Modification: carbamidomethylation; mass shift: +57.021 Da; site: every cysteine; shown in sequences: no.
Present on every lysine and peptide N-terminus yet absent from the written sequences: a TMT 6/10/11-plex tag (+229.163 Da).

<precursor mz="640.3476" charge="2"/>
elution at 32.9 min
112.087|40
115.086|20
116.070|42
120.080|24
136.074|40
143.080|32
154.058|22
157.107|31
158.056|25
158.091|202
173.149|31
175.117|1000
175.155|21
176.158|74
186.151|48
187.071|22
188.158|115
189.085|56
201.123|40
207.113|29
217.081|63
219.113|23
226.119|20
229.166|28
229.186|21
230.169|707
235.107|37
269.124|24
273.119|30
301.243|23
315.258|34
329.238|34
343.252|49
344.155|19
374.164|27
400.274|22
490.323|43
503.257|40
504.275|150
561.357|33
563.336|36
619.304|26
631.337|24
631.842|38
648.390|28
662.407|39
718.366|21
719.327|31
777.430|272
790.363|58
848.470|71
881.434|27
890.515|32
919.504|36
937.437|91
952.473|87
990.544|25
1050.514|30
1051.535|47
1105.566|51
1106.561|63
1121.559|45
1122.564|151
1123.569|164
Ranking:
* LFASEAAADR (confidence 99%)
Modified residues: only the fixed ones | Molecular formula: C53[13C]4H91N14[15N]O18 | Calculated mass: 1278.6771 Da | Precursor error: +2.8 ppm | Share of listed intensity explained: 67% | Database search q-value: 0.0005 | Neutral mass: 1278.681 Da
Fragment matches:
Imm-R-NH3 112.087
int AA-CO 115.086
Imm-F 120.080
int AA 143.080
y1-H2O 157.107
y1-NH3 158.091
y1 175.117
int AD 187.071
int SE-CO 189.085
int SE 217.081
int FA 219.113
cleaved tag 230.169
y2-NH3 273.119
a1 315.258
b1 343.252
y3-NH3 344.155
b2 490.323
y5 503.257
b3 561.357
precursor-H2O 2+ 631.337
b4 648.390
y7 719.327
b5 777.430
y8 790.363
b6 848.470
b7 919.504
y9 937.437
b8 990.544
b9 1105.566
b9 iso1 1106.561

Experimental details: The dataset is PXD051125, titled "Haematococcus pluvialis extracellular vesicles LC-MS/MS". Recorded for this sample: organism: Haematococcus pluvialis; material: extracellular vesicles from culture medium; treatment: high light (350 µmol/m2/s) and sodium acetate (45 mM) stress; extract: exosome protein extraction kit, tryptic peptides; method: TMT labelling, HPLC fractionation, LC-MS/MS. The protease used was trypsin.